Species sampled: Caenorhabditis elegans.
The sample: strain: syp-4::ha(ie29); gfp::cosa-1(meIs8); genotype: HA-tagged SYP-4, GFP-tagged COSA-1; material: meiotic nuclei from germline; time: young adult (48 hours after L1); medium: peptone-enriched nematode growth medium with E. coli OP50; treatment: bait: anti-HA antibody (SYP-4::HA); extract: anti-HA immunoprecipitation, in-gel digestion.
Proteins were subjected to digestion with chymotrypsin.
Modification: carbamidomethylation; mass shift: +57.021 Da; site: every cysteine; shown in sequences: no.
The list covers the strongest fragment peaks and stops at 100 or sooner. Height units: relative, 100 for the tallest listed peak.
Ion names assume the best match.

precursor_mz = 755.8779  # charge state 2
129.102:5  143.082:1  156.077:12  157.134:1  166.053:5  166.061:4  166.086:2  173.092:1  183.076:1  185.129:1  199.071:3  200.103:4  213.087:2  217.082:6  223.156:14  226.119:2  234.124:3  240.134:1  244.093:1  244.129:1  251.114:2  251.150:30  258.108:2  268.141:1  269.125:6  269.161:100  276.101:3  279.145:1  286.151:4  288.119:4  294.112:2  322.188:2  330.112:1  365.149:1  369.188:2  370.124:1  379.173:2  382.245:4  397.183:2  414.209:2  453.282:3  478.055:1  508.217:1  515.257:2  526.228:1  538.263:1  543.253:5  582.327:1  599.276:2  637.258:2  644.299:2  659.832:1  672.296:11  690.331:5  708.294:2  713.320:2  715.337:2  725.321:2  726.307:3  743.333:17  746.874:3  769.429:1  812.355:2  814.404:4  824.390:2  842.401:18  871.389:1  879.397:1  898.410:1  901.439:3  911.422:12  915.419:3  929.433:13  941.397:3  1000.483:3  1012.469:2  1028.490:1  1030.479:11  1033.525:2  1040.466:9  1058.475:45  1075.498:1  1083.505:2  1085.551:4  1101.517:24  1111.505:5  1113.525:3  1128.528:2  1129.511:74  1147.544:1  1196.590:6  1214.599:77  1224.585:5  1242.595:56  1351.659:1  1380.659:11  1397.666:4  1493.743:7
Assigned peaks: 269.161 (y2 +HL) | 382.245 (y3 +I) | 453.282 (y4 +A) | 582.327 (y5 +E) | 286.151 (b2 +ER) | 414.209 (b3 +Q) | 543.253 (b4 +E) | 672.296 (b5 +E) | 743.333 (b6 +A) | 842.401 (b7 +V) | 929.433 (b8 +S) | 1058.475 (b9 +E) | 1129.511 (b10 +A) | 1242.595 (b11 +I) | 690.331 (b12^2+ +H) | 251.150 (y2-H2O) | 268.141 (b2-H2O) | 269.125 (b2-NH3) | 397.183 (b3-NH3) | 526.228 (b4-NH3) | 725.321 (b6-H2O) | 726.307 (b6-NH3) | 824.390 (b7-H2O) | 911.422 (b8-H2O) | 1040.466 (b9-H2O) | 1111.505 (b10-H2O) | 1224.585 (b11-H2O) | 515.257 (a4) | 644.299 (a5) | 715.337 (a6) | 814.404 (a7) | 901.439 (a8) | 1030.479 (a9) | 1101.517 (a10) | 1214.599 (a11) | 746.874 (precursor-H2O^2+) | 157.134 (int. AI-CO) | 185.129 (int. AI) | 199.071 (int. SE-H2O) | 217.082 (int. SE) | 258.108 (int. QE) | 288.119 (int. SEA) | 322.188 (int. AIH)
Best hit: ERQEEAVSEAIHL, probability 99%
Mods: none; Elemental formula: C63H103N19O24; Theoretical neutral mass: 1509.7423 Da; Explained intensity: 80%; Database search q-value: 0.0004; From protein: Lamin-1 (lmn-1, Q21443); Location: 290-302; Precursor neutral mass: 1509.741 Da; Residues whose order the peaks leave open: E1-R2